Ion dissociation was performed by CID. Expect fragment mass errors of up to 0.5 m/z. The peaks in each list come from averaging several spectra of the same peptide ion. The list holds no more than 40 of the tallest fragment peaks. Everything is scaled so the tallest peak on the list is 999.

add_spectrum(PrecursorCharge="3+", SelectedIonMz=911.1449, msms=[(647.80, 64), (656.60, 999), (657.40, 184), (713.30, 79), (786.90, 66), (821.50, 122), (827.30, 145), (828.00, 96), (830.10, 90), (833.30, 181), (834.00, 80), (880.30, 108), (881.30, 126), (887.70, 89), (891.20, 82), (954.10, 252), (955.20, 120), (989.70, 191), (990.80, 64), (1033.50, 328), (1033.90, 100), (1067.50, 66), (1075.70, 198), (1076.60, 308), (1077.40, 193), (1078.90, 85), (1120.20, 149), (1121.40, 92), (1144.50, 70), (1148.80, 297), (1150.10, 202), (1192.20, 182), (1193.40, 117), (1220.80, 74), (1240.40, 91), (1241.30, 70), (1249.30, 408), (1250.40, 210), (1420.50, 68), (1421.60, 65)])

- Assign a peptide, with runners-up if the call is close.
  AYGGSGSSSAFTSFLPPRPLVHPLTGK
ID confidence: high, 99%

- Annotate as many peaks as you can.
  y12++ = 656.60 | y13++ = 713.30 | y14++ = 786.90 | y15++ = 830.10 | y25+++ = 833.30 | y26+++ = 887.70 | y17++ = 954.10 | y18++ = 989.70 | y19++ = 1033.50 | y20-H2O++ = 1067.50 | y20++ = 1076.60 | y21++ = 1120.20 | y22++ or b23-H2O++ = 1148.80 | y23++ = 1192.20 | y24++ = 1220.80 | y25-H2O++ = 1240.40 | y25++ = 1249.30 | b15 = 1420.50 | b15 iso1 = 1421.60

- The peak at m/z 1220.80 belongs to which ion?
  The ion y24++ gives the peak at m/z 1220.80; it corresponds to the last 24 residues (GSGSSSAFTSFLPPRPLVHPLTGK), charge 2+.

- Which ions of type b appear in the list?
  b15.

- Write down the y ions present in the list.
  y12, y13, y14, y15, y17, y18, y19, y20, y21, y23, y24, y25 and y26.